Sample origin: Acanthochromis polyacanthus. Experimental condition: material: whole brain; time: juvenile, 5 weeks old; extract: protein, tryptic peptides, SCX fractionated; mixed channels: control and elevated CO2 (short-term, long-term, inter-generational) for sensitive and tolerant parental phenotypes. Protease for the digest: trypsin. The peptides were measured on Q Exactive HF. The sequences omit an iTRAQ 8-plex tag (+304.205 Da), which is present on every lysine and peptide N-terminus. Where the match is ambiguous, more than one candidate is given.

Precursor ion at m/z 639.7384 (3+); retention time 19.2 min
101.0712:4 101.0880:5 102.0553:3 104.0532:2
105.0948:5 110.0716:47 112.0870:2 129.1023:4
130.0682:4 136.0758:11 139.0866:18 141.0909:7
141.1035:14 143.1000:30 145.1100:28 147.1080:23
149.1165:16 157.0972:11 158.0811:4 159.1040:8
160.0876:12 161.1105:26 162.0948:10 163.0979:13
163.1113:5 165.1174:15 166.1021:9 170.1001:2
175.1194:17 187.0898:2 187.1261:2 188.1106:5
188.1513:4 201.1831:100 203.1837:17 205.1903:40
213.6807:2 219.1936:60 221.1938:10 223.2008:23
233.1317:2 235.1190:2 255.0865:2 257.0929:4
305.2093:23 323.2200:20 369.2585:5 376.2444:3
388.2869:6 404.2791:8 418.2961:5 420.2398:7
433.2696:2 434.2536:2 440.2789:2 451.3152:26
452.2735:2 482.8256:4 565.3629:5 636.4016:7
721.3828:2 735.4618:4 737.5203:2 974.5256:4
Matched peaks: 369.2585 b1²⁺; 451.3152 y1; 482.8256 b3²⁺; 565.3629 y2; 636.4016 y3; 735.4618 y4; 737.5203 b1
Candidate: KLNFAVANK, 0.90
Mods: only the fixed ones
Bonds covered: 6 of 8
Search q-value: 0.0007
Protein's organism: Acanthochromis polyacanthus
Stretches of unproven order: L2-N3, F4-A5